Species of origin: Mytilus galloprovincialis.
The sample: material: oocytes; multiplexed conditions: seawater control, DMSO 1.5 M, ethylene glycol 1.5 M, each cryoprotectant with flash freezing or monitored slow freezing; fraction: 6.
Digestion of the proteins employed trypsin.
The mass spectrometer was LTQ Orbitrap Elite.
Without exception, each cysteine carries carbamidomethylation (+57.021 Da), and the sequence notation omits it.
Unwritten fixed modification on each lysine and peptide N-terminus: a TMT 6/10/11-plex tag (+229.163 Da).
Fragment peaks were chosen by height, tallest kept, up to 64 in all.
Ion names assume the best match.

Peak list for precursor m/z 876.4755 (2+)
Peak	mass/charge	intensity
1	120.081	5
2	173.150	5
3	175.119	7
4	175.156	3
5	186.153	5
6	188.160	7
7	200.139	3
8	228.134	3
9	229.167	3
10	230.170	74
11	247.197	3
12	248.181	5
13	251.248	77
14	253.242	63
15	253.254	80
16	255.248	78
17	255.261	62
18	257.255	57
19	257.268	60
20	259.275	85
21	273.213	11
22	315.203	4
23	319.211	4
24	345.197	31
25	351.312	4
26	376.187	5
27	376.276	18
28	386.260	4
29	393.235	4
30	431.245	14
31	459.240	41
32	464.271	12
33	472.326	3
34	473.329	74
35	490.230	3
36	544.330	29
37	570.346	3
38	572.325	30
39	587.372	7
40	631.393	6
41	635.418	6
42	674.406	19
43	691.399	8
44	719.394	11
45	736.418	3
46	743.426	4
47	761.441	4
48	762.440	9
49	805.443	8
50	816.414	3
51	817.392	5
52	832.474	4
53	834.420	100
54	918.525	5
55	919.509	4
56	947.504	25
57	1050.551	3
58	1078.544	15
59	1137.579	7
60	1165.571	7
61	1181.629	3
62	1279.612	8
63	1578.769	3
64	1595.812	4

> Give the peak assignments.
120.08 [F immonium]; 230.17 [cleaved tag]; 345.20 [b1]; 376.19 [LFD internal]; 376.28 [y1]; 431.25 [a2]; 459.24 [b2]; 473.33 [y2]; 490.23 [NLFD internal]; 544.33 [a3]; 570.35 [y3-NH3]; 572.33 [b3]; 587.37 [y3]; 674.41 [y4]; 691.40 [a4]; 719.39 [b4]; 805.44 [y5]; 816.41 [b5-H2O]; 817.39 [b5-NH3]; 834.42 [b5]; 918.53 [y6]; 919.51 [a6]; 947.50 [b6]; 1050.55 [a7]; 1078.54 [b7]; 1137.58 [a8]; 1165.57 [b8]; 1279.61 [b9]

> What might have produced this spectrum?
DNLFDLMSNPK
Chance of being right: 99%

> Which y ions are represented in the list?
y1, y2, y3, y4, y5 and y6.

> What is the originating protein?
Vitellogenin (MGAL_10B083961, A0A8B6F3S5), residues 1330 to 1340.

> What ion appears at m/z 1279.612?
The peak at m/z 1279.612 is the ion b9, which here means the first 9 residues (DNLFDLMSN), charge 1+.